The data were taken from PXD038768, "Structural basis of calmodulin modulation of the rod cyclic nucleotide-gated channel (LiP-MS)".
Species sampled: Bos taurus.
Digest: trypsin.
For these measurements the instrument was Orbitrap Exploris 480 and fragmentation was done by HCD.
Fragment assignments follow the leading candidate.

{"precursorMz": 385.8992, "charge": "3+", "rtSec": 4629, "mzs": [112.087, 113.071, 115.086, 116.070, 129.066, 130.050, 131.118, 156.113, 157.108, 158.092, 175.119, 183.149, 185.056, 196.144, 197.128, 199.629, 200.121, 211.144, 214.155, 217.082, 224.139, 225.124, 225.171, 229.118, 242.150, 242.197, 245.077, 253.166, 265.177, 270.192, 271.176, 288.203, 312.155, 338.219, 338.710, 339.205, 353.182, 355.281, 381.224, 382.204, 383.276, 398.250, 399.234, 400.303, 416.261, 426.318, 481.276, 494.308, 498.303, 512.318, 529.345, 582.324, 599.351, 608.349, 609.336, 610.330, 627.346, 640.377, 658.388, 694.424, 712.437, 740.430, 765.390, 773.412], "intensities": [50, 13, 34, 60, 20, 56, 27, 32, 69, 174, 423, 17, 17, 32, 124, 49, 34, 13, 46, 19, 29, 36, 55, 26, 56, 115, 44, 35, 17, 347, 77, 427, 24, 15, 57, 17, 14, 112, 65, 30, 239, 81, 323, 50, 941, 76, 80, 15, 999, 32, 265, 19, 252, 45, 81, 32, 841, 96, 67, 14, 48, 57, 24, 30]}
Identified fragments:
- 175.119: y1 +R
- 288.203: y2 +L
- 416.261: y3 +Q
- 529.345: y4 +L
- 265.177: y4++
- 658.388: y5 +E
- 773.412: y6 +D
- 270.192: b2 +RL
- 383.276: b3 +L
- 498.303: b4 +D
- 627.346: b5 +E
- 740.430: b6 +L
- 157.108: y1-H2O
- 158.092: y1-NH3
- 271.176: y2-NH3
- 398.250: y3-H2O
- 399.234: y3-NH3
- 200.121: y3-NH3++
- 512.318: y4-NH3
- 640.377: y5-H2O
- 253.166: b2-NH3
- 481.276: b4-NH3
- 609.336: b5-H2O
- 242.197: a2
- 355.281: a3
- 599.351: a5
- 712.437: a6
- 214.155: int. LQ-CO
- 217.082: int. DE-CO
- 229.118: int. LD
- 242.150: int. LQ
- 245.077: int. DE
- 112.087: imm(R-NH3)
Possible identities:
* RLLDELQLR [99%]
Formula: C50H90N16O15
Calculated monoisotopic mass: 1154.6772 Da
Precursor mass error: -1.2 ppm
Backbone bonds with an ion: 7 of 8
Organism: Bos taurus
Observed mass: 1154.676 Da
Residues whose order the peaks leave open: R1-L2